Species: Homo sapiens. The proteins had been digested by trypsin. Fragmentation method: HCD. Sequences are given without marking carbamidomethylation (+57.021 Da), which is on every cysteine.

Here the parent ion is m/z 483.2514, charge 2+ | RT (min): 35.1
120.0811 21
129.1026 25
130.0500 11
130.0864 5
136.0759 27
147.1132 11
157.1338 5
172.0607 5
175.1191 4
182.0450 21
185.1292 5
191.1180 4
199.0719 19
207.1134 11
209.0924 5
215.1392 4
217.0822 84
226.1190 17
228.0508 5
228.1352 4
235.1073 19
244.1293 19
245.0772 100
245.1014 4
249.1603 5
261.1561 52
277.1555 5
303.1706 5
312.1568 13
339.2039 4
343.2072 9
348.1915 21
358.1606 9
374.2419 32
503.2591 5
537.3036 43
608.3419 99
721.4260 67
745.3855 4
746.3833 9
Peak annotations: 147.1132 y1; 261.1561 y2; 374.2419 y3; 537.3036 y4; 608.3419 y5; 721.4260 y6; 245.0772 b2; 358.1606 b3; 129.1026 y1-H2O; 130.0864 y1-NH3; 244.1293 y2-NH3; 228.0508 b2-NH3; 217.0822 a2; 157.1338 internal IA-CO; 185.1292 internal IA; 207.1134 internal AY-CO; 228.1352 internal LN; 235.1073 internal AY; 249.1603 internal YL-CO; 277.1555 internal YL; 348.1915 internal IAY; 136.0759 immonium Y
Call: N[Deamidated]EIAYLNK
Posterior probability: 99%
PTMs: deamidation on N1 | Calculated monoisotopic mass: 964.4866 Da | Bonds covered: 6 of 7 | Protein match: Dual specificity protein kinase TTK (TTK, P33981) | Position in protein: 570-577 | Organism: Homo sapiens